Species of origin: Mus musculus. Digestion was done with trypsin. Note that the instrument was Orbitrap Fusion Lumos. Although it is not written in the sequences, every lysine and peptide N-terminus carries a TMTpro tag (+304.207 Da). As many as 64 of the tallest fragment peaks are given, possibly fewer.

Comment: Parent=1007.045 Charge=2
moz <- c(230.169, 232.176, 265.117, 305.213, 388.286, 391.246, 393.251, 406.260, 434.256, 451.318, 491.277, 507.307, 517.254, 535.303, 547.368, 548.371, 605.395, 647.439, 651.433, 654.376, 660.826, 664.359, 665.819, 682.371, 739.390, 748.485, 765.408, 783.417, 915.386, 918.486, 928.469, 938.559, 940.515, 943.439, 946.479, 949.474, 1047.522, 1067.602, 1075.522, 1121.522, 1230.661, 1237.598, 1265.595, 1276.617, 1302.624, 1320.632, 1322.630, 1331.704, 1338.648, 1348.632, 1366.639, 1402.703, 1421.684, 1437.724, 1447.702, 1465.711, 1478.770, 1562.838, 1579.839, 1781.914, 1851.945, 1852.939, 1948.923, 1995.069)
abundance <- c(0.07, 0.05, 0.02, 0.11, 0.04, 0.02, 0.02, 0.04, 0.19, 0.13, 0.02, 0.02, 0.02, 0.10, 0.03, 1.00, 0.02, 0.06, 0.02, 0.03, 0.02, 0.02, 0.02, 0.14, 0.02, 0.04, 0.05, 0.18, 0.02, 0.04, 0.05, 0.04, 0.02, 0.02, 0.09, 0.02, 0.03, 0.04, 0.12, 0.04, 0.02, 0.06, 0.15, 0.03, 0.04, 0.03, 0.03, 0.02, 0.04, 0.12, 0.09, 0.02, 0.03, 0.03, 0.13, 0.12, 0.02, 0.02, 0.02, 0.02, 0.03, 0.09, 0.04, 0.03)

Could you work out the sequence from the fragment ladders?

The neutral mass is 2012.075 Da for the 2+ precursor at m/z 1007.045.

y series from the C-terminal end, starting value H2O + H+ (19.018):
y1 451.318: +432.300 = K(+304.21)
y2 548.371: +97.053 = P
y3 647.439: +99.068 = V
y4 748.485: +101.046 = T
y5 938.559: +190.074 = W(+3.99)
y6 1067.602: +129.043 = E
y7 1230.661: +163.059 = Y
y8 1331.704: +101.043 = T
y9 1478.770: +147.066 = F
Spacing between the final y ion and MH+: 534.31 = a gap consistent with E + T, or M + V, after taking off the terminal +304.21

The b ladder begins at 1.007 (a proton) and is read from the N-terminus:
b1 434.256: +433.249 = E with the terminal +304.21
b2 535.303: +101.047 = T
b3 682.371: +147.068 = F
b4 783.417: +101.046 = T
b5 946.479: +163.062 = Y
b6 1075.522: +129.043 = E
b7 1265.595: +190.073 = W(+3.99)
b8 1366.639: +101.044 = T
b9 1465.711: +99.072 = V
From the final b ion to the full peptide (MH+, water subtracted): 529.36 = a gap consistent with K(+304.21) + P

Answer: the peptide is ETFTYEW(+3.99)TVPK, with calculated mass 2012.075 Da.

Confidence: good
Peak annotations:
548.371  y2
434.256  b1
783.417  b4
1265.595  b7
682.371  b3
1447.702  b9-H2O
451.318  y1
1465.711  b9
1075.522  b6
1348.632  b8-H2O
305.213  whole tag
535.303  b2
1366.639  b8
946.479  b5
647.439  y3
1237.598  a7
765.408  b4-H2O
928.469  b5-H2O
918.486  a5
748.485  y4
406.260  a1
1338.648  a8
1067.602  y6
938.559  y5
654.376  a3
1047.522  a6
1437.724  a9
1230.661  y7
507.307  a2
1478.770  y9
265.117  TY internal
1331.704  y8
1579.839  y10
664.359  b3-H2O